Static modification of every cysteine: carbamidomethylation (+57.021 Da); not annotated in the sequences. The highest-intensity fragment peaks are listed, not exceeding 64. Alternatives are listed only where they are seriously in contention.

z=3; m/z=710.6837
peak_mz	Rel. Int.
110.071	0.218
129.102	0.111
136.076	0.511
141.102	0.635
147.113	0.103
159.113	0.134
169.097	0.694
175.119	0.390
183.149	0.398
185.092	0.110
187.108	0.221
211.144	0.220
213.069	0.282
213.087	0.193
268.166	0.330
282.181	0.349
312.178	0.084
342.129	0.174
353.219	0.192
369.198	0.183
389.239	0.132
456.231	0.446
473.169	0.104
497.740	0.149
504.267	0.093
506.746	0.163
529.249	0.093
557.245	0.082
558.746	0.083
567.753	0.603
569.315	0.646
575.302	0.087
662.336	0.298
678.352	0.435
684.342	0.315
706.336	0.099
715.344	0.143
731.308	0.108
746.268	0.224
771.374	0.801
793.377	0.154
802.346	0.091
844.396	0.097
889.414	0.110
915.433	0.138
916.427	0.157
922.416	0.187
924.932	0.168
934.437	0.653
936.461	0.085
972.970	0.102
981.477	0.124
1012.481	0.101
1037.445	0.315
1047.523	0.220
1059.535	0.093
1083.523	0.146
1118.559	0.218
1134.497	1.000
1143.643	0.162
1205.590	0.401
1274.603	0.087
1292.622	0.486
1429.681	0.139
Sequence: APLASFNHSSALYSN[+0.9840]LSGHR (firm)
PTMs: deamidation on N15; Formula: C93H140N28O30; Precursor error: +0.1 ppm; Matched intensity: 61%; Source protein: Synemin (SYNM, O15061); Protein positions: 363-382; Species: Homo sapiens; Precursor neutral mass: 2129.029 Da
Fragment matches:
mz,ion
110.071,H immonium
136.076,Y immonium
141.102,a(2)
169.097,b(2)
175.119,y(1)
183.149,PL-CO internal
211.144,PL internal
282.181,b(3)
312.178,y(2)
353.219,b(4)
369.198,y(3)
456.231,y(4)
497.740,b(10)-H2O++
506.746,b(10)++
569.315,y(5)
684.342,y(6)
706.336,y(13)-H2O++
715.344,y(13)++
771.374,y(7)
889.414,y(16)++
916.427,y(8)-H2O
924.932,y(17)++
934.437,y(8)
972.970,y(18)-NH3++
981.477,y(18)++
1012.481,b(10)
1047.523,y(9)
1083.523,b(11)
1118.559,y(10)
1205.590,y(11)
1274.603,y(12)-H2O
1292.622,y(12)
1429.681,y(13)

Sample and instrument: The origin of the sample is Homo sapiens. Recorded for this sample: clinical group: histologically normal; time: adult; material: urinary bladder; extract: basic reversed-phase peptide fractionation; method: basic reversed-phase fractionation, LTQ Orbitrap Elite; fraction: 20. Proteolysis: trypsin. The peptide ions were fragmented by HCD.